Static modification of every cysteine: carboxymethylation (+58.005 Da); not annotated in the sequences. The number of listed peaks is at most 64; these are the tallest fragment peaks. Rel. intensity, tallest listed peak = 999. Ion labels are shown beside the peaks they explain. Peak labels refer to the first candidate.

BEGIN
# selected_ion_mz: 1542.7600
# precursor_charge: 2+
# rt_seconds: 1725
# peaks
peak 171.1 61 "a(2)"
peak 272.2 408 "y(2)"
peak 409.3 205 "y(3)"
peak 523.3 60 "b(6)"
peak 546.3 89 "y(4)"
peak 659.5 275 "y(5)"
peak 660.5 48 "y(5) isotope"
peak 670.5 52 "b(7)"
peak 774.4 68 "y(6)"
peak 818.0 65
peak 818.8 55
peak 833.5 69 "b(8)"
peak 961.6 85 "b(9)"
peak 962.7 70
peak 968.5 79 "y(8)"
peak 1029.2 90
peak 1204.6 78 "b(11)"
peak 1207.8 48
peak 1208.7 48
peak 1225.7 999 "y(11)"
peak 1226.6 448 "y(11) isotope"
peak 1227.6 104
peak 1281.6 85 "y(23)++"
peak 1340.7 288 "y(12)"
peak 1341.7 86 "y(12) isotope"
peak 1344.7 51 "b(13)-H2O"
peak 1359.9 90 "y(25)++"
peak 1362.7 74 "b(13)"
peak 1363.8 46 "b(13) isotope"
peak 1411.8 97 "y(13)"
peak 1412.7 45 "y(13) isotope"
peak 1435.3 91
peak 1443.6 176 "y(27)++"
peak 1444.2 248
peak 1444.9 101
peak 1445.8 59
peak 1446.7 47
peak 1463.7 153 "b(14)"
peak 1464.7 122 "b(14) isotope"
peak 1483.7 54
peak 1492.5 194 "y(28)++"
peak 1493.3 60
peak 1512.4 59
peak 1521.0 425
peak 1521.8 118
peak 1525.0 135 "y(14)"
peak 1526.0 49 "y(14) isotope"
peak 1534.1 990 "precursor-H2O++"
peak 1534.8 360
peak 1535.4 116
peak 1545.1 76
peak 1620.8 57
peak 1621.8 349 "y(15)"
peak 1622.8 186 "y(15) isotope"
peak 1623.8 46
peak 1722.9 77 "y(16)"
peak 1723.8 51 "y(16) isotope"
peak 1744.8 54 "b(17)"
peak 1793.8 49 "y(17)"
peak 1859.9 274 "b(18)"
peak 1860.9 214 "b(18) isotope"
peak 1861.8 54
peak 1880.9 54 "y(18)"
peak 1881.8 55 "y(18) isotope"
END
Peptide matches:
#1 TPPAGVFYQGWSATPIAN(+0.98)GSLGHDIHHPR (near certain)
Modified residues: deamidation on N18
Calculated mass: 3083.5002 Da
Error: +1.7 ppm
Explained intensity: 74%
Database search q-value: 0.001
Precursor neutral mass: 3083.505 Da

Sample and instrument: Digestion of the proteins employed trypsin. Fragment spectra were generated by HCD and measured on Orbitrap Fusion Lumos. MS2 resolution: low (0.5 m/z tolerance).